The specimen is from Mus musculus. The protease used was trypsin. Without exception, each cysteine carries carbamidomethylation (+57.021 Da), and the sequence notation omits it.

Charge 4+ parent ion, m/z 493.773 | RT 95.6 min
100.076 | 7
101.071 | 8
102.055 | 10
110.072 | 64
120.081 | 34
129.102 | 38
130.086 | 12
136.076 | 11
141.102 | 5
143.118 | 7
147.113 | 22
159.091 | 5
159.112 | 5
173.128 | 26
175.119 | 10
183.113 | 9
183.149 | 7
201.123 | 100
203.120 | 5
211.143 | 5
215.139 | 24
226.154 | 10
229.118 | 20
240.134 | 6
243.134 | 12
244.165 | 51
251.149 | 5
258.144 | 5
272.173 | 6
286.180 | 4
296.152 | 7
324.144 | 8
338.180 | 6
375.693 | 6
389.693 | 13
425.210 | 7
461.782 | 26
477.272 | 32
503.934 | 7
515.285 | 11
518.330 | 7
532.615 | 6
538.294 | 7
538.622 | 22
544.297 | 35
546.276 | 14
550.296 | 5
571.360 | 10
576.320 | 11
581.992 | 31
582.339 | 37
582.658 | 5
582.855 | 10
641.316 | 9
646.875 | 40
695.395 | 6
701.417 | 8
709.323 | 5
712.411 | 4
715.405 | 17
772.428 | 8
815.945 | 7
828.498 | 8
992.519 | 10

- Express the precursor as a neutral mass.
  The calculation (m/z − 1.00728) × 4 returns 1971.063 Da.

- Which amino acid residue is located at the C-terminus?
  Arginine, symbol R.

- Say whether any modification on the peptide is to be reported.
  Negative.

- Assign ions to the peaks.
  y1 175.12, y2 272.17, y8++ 461.78, y9++ 518.33, y11++ 646.88, y12++ 715.41, y12+++ 477.27, y13++ 772.43, y13+++ 515.29, y14++ 815.95, y14+++ 544.30, y15+++ 581.99, b2 229.12, y6-NH3 695.40, a2 201.12, LP-CO internal 183.15, LP internal 211.14, Q immonium 101.07, E immonium 102.06, H immonium 110.07

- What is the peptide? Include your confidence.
  DLISNHEQLPILGNRPR 0.99

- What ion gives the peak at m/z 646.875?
  Identity of m/z 646.875: y11++ - the last 11 residues (EQLPILGNRPR), charge 2+.